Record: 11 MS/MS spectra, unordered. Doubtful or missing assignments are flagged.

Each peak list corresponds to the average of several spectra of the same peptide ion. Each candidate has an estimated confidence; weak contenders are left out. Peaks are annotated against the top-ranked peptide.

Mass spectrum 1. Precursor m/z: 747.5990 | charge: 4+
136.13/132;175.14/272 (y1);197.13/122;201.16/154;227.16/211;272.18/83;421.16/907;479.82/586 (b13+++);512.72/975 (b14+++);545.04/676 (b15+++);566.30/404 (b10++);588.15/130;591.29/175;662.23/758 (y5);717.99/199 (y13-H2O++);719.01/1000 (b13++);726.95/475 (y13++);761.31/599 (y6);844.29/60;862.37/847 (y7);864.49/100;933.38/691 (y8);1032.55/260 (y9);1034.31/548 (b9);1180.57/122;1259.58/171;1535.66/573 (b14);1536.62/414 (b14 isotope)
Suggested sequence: [Acetyl]-MEHDAHAEAPPHAVPPPEVATVDDWAR (confidence 0.90)
Share of listed intensity explained: 80%

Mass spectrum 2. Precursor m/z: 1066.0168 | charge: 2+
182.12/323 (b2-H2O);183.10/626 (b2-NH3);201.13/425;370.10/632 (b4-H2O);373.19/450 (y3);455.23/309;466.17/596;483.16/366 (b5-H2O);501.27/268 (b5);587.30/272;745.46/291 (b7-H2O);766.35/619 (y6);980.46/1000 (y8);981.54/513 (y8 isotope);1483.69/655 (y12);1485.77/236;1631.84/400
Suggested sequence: QASTLFDC[Carbamidomethyl]DITLDDYLLK (confidence 0.90)
Share of listed intensity explained: 72%

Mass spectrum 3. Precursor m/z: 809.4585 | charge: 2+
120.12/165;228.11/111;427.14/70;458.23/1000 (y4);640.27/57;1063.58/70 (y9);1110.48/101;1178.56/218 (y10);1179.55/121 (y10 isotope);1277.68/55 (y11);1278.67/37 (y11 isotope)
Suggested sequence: LINVDESIYIPITK (confidence 0.90)
Share of listed intensity explained: 75%

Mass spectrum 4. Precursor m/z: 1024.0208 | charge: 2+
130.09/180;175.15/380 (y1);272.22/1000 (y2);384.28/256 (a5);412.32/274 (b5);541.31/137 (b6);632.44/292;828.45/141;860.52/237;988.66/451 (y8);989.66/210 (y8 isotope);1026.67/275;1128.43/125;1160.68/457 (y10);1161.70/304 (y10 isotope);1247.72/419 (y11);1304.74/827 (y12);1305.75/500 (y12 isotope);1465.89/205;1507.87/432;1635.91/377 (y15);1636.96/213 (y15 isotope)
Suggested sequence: LLGGAEDSGSATEEVIVFPR (confidence 0.90)
Share of listed intensity explained: 75%

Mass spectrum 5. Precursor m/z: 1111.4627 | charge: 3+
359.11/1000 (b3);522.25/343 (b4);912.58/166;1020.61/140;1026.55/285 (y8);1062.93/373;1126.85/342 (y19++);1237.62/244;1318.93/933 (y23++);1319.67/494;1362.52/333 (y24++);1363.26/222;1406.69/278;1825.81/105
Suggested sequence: NEDYSSPSSLRPPSN[Deamidated]TNNTEDDFDDFDPR (confidence 0.20) / NEDYSSPSSLRPPSNTN[Deamidated]NTEDDFDDFDPR (confidence 0.20) / NEDYSSPSSLRPPSNTNN[Deamidated]TEDDFDDFDPR (confidence 0.20)
Localization is not certain.

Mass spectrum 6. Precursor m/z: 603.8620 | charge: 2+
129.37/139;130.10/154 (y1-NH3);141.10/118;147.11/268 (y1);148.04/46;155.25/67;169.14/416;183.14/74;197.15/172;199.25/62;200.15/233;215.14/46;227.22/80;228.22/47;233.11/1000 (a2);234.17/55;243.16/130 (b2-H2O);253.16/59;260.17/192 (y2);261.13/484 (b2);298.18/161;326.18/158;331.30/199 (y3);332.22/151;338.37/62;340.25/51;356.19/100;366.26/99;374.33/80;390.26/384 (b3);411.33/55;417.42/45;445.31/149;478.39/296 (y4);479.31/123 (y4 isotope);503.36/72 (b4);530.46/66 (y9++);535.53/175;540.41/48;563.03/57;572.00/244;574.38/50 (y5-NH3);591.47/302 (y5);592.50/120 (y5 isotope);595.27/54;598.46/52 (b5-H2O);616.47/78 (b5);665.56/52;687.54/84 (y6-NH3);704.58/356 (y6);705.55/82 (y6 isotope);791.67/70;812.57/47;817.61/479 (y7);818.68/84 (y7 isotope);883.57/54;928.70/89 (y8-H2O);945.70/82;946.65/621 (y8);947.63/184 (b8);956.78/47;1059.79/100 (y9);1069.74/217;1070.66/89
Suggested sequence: M[Oxidation]LELLLFALK (confidence 0.99)
Share of listed intensity explained: 60%

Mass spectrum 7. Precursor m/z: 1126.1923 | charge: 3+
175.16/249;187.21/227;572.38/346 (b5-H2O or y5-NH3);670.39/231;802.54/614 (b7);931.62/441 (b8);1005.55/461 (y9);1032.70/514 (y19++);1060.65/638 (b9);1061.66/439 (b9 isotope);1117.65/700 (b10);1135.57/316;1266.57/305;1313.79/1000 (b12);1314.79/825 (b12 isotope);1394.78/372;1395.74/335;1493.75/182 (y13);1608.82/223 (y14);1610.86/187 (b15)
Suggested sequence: PHLLELVEEGPVPEASADVEMEDEDGDVDLK (confidence 0.90)
Share of listed intensity explained: 76%

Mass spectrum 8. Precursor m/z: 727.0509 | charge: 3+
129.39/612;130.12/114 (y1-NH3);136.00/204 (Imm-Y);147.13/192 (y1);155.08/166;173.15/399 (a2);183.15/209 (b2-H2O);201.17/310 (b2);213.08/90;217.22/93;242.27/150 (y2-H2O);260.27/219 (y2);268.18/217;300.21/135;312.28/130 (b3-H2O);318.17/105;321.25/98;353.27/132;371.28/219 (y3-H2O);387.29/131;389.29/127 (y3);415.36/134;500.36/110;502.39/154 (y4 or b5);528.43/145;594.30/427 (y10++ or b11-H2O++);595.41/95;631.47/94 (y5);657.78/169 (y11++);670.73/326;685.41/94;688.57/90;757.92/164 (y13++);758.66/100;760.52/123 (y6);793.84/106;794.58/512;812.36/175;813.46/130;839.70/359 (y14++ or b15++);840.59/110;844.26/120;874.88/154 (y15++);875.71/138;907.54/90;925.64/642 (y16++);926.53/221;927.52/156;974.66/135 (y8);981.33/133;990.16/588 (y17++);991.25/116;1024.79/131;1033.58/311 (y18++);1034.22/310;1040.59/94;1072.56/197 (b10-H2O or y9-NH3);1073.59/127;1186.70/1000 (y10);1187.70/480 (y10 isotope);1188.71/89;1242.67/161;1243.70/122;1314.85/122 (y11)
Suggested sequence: LSETAYSLKPDTLEELEIK (confidence 0.99)
Share of listed intensity explained: 56%

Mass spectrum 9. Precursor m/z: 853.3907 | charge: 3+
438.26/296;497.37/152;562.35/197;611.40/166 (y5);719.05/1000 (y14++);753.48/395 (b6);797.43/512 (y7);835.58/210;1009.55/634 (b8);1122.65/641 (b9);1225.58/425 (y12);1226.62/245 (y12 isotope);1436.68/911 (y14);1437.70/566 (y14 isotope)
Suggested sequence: M[Oxidation]LHLNQQQLPNGGEGQGEDDAYK (confidence 0.90)
Share of listed intensity explained: 87%

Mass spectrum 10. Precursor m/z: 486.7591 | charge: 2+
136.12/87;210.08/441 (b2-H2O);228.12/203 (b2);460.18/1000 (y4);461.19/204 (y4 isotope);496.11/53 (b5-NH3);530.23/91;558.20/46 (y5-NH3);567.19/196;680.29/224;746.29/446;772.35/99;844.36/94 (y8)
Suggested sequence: QVVADVGER (confidence 0.90)
Share of listed intensity explained: 64%

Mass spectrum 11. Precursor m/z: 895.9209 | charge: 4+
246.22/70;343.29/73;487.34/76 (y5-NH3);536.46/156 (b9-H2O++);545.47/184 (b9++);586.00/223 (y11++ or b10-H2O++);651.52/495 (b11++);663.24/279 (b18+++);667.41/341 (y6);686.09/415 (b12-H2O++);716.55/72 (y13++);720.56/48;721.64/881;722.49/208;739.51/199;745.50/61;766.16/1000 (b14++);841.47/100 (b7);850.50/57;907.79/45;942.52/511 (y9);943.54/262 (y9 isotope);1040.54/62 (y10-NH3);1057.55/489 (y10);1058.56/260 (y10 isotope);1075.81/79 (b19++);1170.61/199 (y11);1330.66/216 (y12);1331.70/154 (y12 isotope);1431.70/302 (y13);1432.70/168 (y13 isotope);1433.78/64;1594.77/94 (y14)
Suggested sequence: RATM[Oxidation]EHVM[Oxidation]TVLSAAITNQYTC[Carbamidomethyl]LDGFAYQSGGR (confidence 0.90)
Share of listed intensity explained: 78%

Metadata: The sample derives from Zea mays. Acquired with HCD fragmentation. Expect fragment mass errors of up to 0.5 m/z.